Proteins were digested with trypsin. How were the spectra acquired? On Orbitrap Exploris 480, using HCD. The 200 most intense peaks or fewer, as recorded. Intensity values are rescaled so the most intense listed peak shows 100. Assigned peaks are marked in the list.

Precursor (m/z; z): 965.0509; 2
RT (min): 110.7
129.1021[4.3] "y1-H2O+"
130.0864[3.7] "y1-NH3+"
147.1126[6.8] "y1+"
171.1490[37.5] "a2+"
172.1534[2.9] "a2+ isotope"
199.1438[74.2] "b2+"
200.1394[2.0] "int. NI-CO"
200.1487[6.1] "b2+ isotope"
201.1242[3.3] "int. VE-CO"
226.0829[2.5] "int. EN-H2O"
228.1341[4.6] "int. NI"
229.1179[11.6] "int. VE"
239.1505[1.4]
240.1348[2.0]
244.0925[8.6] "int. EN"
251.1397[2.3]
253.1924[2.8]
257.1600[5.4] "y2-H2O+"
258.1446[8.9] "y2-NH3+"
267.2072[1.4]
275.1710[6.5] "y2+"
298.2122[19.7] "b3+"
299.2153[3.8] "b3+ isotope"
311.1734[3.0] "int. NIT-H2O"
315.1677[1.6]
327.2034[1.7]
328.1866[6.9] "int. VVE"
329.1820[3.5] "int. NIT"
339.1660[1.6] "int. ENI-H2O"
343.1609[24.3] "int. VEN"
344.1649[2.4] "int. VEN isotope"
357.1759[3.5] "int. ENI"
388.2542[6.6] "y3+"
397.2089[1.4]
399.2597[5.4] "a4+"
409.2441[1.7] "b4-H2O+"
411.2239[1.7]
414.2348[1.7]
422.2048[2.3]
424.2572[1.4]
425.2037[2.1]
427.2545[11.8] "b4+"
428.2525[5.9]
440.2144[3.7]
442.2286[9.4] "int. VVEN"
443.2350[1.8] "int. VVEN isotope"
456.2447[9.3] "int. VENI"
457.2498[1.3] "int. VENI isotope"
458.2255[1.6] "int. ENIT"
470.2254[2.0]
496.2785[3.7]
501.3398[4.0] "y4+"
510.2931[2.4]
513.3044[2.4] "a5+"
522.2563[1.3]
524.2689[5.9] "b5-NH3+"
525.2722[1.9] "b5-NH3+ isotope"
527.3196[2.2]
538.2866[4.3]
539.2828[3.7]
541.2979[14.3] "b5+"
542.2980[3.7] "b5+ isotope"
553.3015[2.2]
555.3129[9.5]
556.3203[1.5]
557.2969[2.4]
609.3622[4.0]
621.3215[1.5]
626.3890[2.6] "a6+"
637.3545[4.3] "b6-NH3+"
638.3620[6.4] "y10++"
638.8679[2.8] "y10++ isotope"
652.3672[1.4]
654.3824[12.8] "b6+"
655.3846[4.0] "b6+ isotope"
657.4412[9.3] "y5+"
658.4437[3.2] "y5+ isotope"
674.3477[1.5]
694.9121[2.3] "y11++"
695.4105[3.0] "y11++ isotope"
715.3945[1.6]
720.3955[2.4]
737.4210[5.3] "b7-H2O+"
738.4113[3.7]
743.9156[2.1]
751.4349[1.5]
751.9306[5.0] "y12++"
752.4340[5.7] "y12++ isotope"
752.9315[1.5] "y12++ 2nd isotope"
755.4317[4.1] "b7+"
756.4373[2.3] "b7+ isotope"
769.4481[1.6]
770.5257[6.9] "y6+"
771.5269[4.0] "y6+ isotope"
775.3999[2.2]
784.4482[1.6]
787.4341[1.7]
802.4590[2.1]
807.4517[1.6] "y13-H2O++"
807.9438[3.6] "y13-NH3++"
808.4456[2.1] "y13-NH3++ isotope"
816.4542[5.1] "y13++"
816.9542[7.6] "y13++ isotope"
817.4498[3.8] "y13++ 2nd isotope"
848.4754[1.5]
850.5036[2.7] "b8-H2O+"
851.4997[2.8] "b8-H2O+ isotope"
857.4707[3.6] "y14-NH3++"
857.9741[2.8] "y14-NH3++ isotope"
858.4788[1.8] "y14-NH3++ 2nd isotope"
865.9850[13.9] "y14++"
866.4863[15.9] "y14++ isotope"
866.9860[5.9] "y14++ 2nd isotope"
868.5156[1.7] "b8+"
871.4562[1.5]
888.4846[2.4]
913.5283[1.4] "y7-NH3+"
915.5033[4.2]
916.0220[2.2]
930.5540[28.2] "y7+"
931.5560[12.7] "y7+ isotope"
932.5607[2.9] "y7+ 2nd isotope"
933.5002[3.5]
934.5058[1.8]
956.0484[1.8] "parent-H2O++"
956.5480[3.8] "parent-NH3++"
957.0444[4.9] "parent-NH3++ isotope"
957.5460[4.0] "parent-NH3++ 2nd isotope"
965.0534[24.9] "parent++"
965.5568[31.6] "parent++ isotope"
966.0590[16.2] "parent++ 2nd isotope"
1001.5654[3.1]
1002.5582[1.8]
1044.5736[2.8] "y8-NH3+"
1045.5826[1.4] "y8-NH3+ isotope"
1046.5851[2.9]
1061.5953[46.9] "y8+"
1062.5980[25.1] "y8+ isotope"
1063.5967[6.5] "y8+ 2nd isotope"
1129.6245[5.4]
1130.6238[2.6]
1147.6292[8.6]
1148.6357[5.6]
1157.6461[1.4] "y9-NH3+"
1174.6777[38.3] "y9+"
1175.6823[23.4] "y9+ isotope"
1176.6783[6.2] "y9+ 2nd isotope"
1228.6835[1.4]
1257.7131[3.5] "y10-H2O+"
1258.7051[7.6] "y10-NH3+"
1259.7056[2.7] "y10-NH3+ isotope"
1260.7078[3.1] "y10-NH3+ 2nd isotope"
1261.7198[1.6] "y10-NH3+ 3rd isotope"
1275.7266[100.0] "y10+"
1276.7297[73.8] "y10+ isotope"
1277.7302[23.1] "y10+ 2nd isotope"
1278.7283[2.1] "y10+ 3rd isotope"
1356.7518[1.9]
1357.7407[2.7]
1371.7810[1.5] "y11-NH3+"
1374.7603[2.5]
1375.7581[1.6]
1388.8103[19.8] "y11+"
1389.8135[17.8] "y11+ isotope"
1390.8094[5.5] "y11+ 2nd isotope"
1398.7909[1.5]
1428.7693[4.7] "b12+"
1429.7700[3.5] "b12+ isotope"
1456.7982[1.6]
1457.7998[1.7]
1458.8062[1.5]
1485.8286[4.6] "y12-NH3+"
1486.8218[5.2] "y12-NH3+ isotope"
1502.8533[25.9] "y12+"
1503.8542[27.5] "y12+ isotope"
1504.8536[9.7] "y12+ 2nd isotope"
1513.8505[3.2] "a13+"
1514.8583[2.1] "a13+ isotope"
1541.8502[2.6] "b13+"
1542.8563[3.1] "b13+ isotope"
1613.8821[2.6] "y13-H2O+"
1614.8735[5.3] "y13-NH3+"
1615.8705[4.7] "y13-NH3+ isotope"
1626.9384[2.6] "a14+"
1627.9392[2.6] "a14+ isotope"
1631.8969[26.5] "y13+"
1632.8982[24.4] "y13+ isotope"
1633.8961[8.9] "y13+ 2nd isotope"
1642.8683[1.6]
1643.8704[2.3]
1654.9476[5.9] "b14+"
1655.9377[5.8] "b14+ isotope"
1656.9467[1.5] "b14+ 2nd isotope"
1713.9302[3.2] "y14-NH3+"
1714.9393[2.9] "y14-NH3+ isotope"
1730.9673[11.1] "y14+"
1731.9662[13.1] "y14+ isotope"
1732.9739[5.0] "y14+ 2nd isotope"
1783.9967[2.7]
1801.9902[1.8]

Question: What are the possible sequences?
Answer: VVVENITLMC(cam)LRILQK
How sure: 0.99

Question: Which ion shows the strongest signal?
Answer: At m/z 1275.7266: y10+, corresponding to the last 10 residues (TLMCLRILQK), charge 1+.

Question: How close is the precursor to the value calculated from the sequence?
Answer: Error -4.1 ppm vs. calculated m/z 965.0548.

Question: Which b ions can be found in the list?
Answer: b2, b3, b4, b5, b6, b7, b8, b12, b13 and b14.